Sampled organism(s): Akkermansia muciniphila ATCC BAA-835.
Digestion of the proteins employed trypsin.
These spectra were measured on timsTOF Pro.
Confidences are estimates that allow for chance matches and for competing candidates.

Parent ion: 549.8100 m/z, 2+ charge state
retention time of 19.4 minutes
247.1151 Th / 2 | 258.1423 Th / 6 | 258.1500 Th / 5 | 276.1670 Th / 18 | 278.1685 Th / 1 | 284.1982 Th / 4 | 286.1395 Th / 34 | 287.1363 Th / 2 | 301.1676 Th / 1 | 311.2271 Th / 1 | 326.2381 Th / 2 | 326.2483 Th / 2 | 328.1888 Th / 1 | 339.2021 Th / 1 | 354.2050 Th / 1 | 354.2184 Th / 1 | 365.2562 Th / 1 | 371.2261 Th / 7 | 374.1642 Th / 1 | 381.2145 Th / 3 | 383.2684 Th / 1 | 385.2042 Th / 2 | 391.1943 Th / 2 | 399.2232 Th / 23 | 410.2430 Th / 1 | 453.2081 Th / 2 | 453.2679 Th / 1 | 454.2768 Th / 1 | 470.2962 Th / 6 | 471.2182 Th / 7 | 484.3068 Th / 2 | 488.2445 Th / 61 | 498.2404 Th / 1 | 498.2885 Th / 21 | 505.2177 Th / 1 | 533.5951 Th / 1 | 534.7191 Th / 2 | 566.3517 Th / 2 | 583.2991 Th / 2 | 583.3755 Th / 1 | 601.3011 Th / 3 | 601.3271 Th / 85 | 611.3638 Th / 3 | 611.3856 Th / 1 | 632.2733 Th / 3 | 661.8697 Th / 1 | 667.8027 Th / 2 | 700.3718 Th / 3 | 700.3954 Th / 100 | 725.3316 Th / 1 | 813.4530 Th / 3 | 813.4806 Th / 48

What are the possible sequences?
DGLLVIPDTR
ID confidence: almost certain

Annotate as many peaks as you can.
- a3, 258.1423
- y2, 276.1670
- internal GLL, 284.1982
- b3, 286.1395
- y5 2+, 301.1676
- a4, 371.2261
- y3-NH3, 374.1642
- b4-H2O, 381.2145
- y3, 391.1943
- b4, 399.2232
- a5, 470.2962
- y4-NH3, 471.2182
- y4, 488.2445
- b5, 498.2885
- y5, 601.3271
- y6, 700.3954
- y7, 813.4806

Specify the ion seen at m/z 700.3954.
m/z 700.3954 corresponds to y6, i.e. the last 6 residues (VIPDTR), charge 1+.